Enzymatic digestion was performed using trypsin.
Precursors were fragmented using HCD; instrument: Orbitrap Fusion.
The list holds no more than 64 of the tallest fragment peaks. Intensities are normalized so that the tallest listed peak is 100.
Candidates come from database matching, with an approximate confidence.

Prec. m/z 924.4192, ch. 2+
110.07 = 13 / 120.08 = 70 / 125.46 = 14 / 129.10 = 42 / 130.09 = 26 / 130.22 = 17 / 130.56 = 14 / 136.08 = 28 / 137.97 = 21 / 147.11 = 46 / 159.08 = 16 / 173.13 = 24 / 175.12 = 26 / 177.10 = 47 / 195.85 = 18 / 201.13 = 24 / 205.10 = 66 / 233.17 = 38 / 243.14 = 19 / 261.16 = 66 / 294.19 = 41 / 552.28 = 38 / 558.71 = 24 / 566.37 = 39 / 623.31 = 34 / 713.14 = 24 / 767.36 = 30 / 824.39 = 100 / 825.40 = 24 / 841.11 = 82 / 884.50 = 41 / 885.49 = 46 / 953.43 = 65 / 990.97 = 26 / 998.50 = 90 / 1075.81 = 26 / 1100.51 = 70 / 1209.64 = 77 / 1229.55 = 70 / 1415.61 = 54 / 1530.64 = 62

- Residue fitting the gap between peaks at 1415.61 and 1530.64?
  With a residue mass of 115.03, aspartate (D) matches the gap of 115.03.

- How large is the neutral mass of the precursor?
  Evaluating 2 × (m/z − 1.00728) gives 1846.824 Da.

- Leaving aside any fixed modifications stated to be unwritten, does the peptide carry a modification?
  Negative.

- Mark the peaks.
  147.11 [y1], 294.19 [y2], 623.31 [y5], 767.36 [y7], 824.39 [y8], 953.43 [y9], 1100.51 [y10], 1229.55 [y11], 1415.61 [y13], 1530.64 [y14], 205.10 [b2], 129.10 [y1-H2O], 130.09 [y1-NH3], 177.10 [a2], 159.08 [int(SA)], 233.17 [int(FI-CO)], 261.16 [int(FI)], 120.08 [imm F]

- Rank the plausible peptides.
  GFIDGEEFEGGSAEEFK - 0.90

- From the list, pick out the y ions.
  y1, y2, y5, y7, y8, y9, y10, y11, y13 and y14.

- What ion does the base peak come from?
  The ion observed at m/z 824.39 is y8. It represents the last 8 residues (GGSAEEFK), charge 1+.

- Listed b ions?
  b2.